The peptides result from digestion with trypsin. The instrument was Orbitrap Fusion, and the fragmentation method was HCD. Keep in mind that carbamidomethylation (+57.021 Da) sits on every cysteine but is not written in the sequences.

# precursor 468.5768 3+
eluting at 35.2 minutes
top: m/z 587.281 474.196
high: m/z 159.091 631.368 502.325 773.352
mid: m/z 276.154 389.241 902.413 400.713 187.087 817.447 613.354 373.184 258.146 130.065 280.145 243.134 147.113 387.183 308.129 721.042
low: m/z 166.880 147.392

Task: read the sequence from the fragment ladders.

The neutral mass of the precursor (m/z 468.5768, 3+) is 1402.709 Da.

y series read C-terminus first; origin at water plus a proton (19.018):
y1 147.113: +128.095 = K
y2 276.154: +129.041 = E
y3 389.241: +113.087 = L/I
y4 502.325: +113.084 = L/I
y5 631.368: +129.043 = E
y6 817.447: +186.079 = W
Subtract the last y ion from the whole peptide (MH+): 586.27 = a gap of unknown composition

b series read N-terminus first; origin at a proton (1.007):
b? 474.196: +473.189 = a gap of unknown composition
b? 587.281: +113.085 = L/I
b? 773.352: +186.071 = W

Partial sequence: (473.189 Da)LWELLEK. L = Leu or Ile.

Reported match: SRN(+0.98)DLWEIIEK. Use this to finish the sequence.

Gap 473.189 -> SRN(+0.98)D (473.187)
Peptide mass: 1402.709 Da (calculated).

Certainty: very likely
Peaks accounted for: y(1) (147.11), immonium W (159.09), int(EI) (243.13), y(2)-H2O (258.15), y(2) (276.15), b(6)^2 (387.18), y(3) (389.24), y(6)-NH3^2 (400.71), b(4) (474.20), y(4) (502.33), b(5) (587.28), y(5)-H2O (613.35), y(5) (631.37), b(6) (773.35), y(6) (817.45)